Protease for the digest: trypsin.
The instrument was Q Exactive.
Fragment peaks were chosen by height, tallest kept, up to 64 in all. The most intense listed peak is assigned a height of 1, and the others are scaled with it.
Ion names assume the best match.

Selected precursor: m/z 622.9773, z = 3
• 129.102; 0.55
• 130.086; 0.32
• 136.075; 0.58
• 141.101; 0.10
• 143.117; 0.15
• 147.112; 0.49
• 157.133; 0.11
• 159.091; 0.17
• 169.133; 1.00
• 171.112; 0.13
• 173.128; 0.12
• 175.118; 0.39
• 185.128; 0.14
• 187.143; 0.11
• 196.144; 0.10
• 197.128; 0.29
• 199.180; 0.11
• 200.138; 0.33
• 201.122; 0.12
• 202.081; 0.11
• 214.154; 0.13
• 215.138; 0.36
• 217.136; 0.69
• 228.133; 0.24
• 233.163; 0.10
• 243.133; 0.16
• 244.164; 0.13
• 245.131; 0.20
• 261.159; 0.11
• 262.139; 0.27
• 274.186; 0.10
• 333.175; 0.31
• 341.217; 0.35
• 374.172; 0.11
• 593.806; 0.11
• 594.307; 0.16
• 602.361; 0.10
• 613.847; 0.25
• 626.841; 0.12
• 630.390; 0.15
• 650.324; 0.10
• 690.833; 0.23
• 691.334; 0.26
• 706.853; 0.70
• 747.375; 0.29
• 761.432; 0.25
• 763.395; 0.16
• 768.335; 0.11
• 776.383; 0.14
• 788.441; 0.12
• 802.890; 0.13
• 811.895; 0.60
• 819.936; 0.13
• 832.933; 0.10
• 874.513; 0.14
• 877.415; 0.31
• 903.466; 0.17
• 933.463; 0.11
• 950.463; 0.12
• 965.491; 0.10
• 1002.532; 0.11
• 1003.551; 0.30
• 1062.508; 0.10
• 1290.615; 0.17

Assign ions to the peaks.
129.102 is y1-H2O | 130.086 is y1-NH3 | 136.075 is imm Y | 147.112 is y1 | 217.136 is a2 | 245.131 is b2 | 262.139 is y2 | 333.175 is y3 | 374.172 is b3 | 650.324 is b5 | 690.833 is y11++ | 691.334 is y11++ M+1 | 747.375 is y12++ | 802.890 is y13-H2O++ | 811.895 is y13++ | 877.415 is y14++

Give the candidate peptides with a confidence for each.
LMELYERLEELDADK
Confidence in the match: secure, 99%
Alternative assignments: none in contention

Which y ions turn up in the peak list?
y1, y2, y3, y11, y12, y13 and y14.

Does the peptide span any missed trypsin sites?
1 missed, following R7.